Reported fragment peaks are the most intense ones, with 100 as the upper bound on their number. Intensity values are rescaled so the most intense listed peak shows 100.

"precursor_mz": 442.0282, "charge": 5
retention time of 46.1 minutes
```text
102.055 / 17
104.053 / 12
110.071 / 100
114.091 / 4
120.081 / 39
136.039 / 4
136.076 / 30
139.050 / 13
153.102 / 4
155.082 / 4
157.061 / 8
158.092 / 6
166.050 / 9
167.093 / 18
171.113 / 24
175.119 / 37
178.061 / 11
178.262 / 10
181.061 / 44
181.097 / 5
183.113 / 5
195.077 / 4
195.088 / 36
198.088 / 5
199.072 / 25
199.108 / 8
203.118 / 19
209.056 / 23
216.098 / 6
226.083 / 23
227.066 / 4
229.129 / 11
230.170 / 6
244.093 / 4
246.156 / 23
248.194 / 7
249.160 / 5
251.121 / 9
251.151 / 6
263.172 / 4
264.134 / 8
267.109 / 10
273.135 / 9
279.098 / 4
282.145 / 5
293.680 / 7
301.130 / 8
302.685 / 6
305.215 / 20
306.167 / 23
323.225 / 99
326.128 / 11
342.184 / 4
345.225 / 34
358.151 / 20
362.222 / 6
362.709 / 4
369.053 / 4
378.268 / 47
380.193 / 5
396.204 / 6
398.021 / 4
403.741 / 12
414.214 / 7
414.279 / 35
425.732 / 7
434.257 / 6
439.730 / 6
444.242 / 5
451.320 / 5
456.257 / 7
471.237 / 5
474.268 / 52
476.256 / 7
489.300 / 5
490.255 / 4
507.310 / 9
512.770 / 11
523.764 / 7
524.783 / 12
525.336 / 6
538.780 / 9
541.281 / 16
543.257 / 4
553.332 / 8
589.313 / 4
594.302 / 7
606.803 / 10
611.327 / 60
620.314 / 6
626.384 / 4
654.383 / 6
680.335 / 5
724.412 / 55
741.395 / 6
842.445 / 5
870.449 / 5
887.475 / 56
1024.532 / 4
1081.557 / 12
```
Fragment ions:
H immonium: 110.071
y(5): 611.327
y(7): 887.475
y(6): 724.412
y(4): 474.268
F immonium: 120.081
y(1): 175.119
internal GH: 195.088
y(3): 345.225
Y immonium: 136.076
internal VA: 171.113
y(5)^2: 306.167
y(2): 246.156
internal GHY: 358.151
tag ion: 305.215
internal GH-28: 167.093
E immonium: 102.055
y(9)^2: 541.281
y(9): 1081.557
M immonium: 104.053
y(8)^2: 512.770
y(2)-17: 229.129
internal MGH: 326.128
y(10)^2: 606.803
internal HE: 267.109
internal HY-28: 273.135
internal HY: 301.130
internal PT: 199.108
internal HYL: 414.214
y(5)-17: 594.302
y(4)-18: 456.257
b(1): 434.257
y(1)-17: 158.092
internal LH: 251.151
y(11)^2: 680.335
internal PT-18: 181.097
internal LHE: 380.193
y(7)^2: 444.242
y(7)-17: 870.449
internal GHYL: 471.237
y(8)^3: 342.184
y(6)^2: 362.709
internal YLHE: 543.257
y(8): 1024.532
Call: [TMTpro]-ENPTTFMGHYLHEVAR
Conf.: almost certain
Also possible: none
Monoisotopic mass: 2205.0962 Da
Mass error: +3.8 ppm
Cleavages seen: 12 of 15
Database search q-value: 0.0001
Source protein: Albumin (Alb, P07724)
Taxon: Mus musculus
Neutral mass: 2205.105 Da
Order taken from the database: N2-T5

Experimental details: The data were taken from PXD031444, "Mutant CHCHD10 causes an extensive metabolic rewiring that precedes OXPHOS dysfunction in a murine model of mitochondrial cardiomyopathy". The sample is from Mus musculus. Sample details: material: heart. Enzymatic digestion was performed using trypsin. For these measurements the instrument was Orbitrap Fusion Lumos and fragmentation was done by HCD.